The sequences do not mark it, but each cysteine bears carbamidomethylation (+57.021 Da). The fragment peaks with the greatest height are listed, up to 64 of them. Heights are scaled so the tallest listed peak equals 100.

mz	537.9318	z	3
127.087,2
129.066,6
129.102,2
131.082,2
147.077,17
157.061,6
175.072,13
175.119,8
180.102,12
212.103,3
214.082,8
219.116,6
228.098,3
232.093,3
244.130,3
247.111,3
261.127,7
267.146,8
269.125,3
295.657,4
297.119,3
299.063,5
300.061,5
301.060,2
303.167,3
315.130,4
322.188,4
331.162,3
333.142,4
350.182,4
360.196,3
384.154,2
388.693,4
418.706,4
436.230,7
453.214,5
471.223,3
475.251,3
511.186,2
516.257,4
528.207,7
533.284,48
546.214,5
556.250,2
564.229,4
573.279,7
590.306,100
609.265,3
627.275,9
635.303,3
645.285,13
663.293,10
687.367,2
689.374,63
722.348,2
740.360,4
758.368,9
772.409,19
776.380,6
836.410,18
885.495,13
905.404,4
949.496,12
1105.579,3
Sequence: SSGTSSGVLM(+15.99)VGPNFR
Estimated confidence: 99%
Runners-up: n/a
Mods: oxidation on M10; Theoretical neutral mass: 1610.7723 Da; Explained intensity: 83%; Source protein: Casein kinase I isoform gamma-2 (CSNK1G2, P78368); Location: 32-47; Taxon: Homo sapiens; Residues the ladder does not order: none
Peak annotations:
127.087,2 "none"
129.066,6 "none"
129.102,2 "none"
131.082,2 "none"
147.077,17 "a2"
157.061,6 "b2-H2O"
175.072,13 "b2"
175.119,8 "y1"
180.102,12 "none"
212.103,3 "internal PN"
214.082,8 "b3-H2O"
219.116,6 "internal M(+15.99)V-CO"
228.098,3 "none"
232.093,3 "b3"
244.130,3 "internal SGV"
247.111,3 "internal M(+15.99)V"
261.127,7 "internal LM(+15.99)"
267.146,8 "y4++"
269.125,3 "internal GPN"
295.657,4 "y5++"
297.119,3 "none"
299.063,5 "none"
300.061,5 "none"
301.060,2 "none"
303.167,3 "none"
315.130,4 "b4-H2O"
322.188,4 "y2"
331.162,3 "internal SSGV"
333.142,4 "b4"
350.182,4 "none"
360.196,3 "internal VLM(+15.99)"
384.154,2 "none"
388.693,4 "none"
418.706,4 "y7++"
436.230,7 "y3"
453.214,5 "none"
471.223,3 "none"
475.251,3 "y8++"
511.186,2 "none"
516.257,4 "y4-NH3"
528.207,7 "none"
533.284,48 "y4"
546.214,5 "b7-H2O"
556.250,2 "none"
564.229,4 "b7"
573.279,7 "y5-NH3"
590.306,100 "y5"
609.265,3 "none"
627.275,9 "none"
635.303,3 "a8"
645.285,13 "b8-H2O"
663.293,10 "b8"
687.367,2 "none"
689.374,63 "y6"
722.348,2 "none"
740.360,4 "none"
758.368,9 "b9-H2O"
772.409,19 "y7-CH4SO"
776.380,6 "b9"
836.410,18 "y7"
885.495,13 "y8-CH4SO"
905.404,4 "b10-H2O"
949.496,12 "y8"
1105.579,3 "y10"

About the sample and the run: Organism of origin: Homo sapiens. Enzymatic digestion was performed using trypsin. Fragmentation technique: HCD.